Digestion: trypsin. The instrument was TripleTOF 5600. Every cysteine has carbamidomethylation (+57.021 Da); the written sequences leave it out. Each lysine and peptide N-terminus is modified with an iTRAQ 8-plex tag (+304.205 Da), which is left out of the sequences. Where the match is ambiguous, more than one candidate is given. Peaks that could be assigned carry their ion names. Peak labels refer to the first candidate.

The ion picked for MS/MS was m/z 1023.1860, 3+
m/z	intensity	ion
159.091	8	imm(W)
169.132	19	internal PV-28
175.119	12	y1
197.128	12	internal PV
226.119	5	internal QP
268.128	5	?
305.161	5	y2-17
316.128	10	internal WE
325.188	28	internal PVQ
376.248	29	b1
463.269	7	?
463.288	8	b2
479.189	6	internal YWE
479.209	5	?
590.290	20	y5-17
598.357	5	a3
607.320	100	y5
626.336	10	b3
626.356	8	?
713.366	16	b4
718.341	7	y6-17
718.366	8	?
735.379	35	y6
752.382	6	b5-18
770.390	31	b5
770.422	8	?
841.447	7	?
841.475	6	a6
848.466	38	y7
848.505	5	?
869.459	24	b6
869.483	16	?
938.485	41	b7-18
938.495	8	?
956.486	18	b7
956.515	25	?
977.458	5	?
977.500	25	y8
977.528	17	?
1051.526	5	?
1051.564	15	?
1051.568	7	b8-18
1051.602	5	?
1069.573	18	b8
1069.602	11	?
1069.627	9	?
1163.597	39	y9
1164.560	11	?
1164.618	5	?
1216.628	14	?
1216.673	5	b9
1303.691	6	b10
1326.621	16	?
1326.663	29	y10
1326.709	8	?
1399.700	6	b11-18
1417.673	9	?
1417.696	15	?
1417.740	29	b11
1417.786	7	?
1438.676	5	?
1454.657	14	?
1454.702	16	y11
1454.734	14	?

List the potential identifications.
ASYSGVSLFSNPVQYWEIQPSTFR (confidence 0.99)

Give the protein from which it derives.
Decorin (DCN, A0ABI7XAI6), residues 323 to 346.

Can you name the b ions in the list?
b1, b2, b3, b4, b5, b6, b7, b8, b9, b10 and b11.

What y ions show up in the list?
y1, y5, y6, y7, y8, y9, y10 and y11.